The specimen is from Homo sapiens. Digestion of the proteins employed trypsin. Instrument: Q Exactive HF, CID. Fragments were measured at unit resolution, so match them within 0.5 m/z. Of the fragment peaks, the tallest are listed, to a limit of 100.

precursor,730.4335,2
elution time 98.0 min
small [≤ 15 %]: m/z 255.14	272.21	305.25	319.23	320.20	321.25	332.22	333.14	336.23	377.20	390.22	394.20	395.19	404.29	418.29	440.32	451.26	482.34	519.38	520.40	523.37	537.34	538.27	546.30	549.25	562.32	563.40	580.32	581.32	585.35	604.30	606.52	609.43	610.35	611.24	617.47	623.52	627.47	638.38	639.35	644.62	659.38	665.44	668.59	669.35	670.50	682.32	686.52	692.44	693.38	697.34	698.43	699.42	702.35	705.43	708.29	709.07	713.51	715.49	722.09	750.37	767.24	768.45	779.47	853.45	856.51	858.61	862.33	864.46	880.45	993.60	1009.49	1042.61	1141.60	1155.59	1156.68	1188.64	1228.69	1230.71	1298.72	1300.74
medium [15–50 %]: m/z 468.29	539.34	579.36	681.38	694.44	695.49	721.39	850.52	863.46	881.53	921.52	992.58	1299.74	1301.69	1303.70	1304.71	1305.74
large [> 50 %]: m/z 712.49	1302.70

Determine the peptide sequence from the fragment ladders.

The precursor at m/z 730.4335, charge 2+, has a neutral mass of 1458.852 Da.

y series, reading in from the C-terminus, initial value water plus a proton (19.018):
y2 272.21: +253.19 = a gap that may be P + R (this step gives no order)
y4 482.34: +210.13 = a gap that may be L/I + P (this step gives no order)
y5 579.36: +97.02 = P
y6 692.44: +113.08 = L/I
y7 779.47: +87.03 = S
y8 850.52: +71.05 = A
y9 921.52: +71.00 = A
y10 992.58: +71.06 = A
From the final y ion to the whole peptide (MH+): 467.28 = Y with the terminal +304.21

In the b series, reading runs from the N-terminus and begins at a proton (1.007):
b1 468.29: +467.28 = Y with the terminal +304.21
b2 539.34: +71.05 = A
b3 610.35: +71.01 = A
b4 681.38: +71.03 = A
b5 768.45: +87.07 = S
b6 881.53: +113.08 = L/I
b 1188.64: +307.11 = a gap that may be C(+57.02) + F, or C(+57.02) + M(+15.99) (this step gives no order)
Remaining mass between the last b ion and MH+ - H2O: 253.21 = a gap that may be P + R (this step gives no order)

Combined: (tmtpro)-YAAASLP[gap 210.13][gap 253.19]. These steps give only the mass of each gap. Any L could be I.

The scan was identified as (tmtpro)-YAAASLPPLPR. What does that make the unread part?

210.13 Da is PL, whose residues add up to 210.137.
253.19 Da is PR, whose residues add up to 253.154.
Calculated mass 1458.852 Da; observed 1458.852 Da.

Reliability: 99%
Annotated peaks:
272.21: y2
482.34: y4
579.36: y5
692.44: y6
779.47: y7
850.52: y8
921.52: y9
992.58: y10
468.29: b1
539.34: b2
610.35: b3
681.38: b4
768.45: b5
881.53: b6
1188.64: b9
255.14: y2-NH3
562.32: y5-NH3
750.37: b5-H2O
863.46: b6-H2O
440.32: a1
721.39: parent-H2O++
563.40: y5-NH3 M+1
580.32: y5 M+1
611.24: b3 M+1
682.32: b4 M+1
864.46: b6-H2O M+1
993.60: y10 M+1